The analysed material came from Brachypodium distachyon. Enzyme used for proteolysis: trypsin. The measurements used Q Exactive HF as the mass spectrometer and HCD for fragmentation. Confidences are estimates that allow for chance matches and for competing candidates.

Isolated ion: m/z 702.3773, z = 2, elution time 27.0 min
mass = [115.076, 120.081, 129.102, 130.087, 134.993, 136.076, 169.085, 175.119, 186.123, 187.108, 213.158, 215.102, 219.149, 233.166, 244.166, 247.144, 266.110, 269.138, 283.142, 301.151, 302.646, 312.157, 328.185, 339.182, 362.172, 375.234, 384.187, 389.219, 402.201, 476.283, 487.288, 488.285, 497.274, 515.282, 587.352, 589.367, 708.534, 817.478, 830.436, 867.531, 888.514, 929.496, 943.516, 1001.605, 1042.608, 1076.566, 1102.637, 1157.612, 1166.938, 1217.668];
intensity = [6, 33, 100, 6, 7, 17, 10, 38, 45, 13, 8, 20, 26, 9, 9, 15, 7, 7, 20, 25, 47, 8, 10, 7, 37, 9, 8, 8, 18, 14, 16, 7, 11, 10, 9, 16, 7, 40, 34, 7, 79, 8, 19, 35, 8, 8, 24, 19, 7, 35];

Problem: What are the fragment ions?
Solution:
175.119 → y(1) +R
389.219 → y(3) +VD
488.285 → y(4) +V
587.352 → y(5) +V
830.436 → y(7) +NE
943.516 → y(8) +L
1042.608 → y(9) +V
1157.612 → y(10) +D
247.144 → b(2) +VF
362.172 → b(3) +D
219.149 → a(2)
328.185 → DVL internal
120.081 → Imm-F

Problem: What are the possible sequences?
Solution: VFDVLNEVVVDR [0.90]

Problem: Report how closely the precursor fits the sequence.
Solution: That is an error of -4.0 ppm, since the calculated m/z is 702.3801.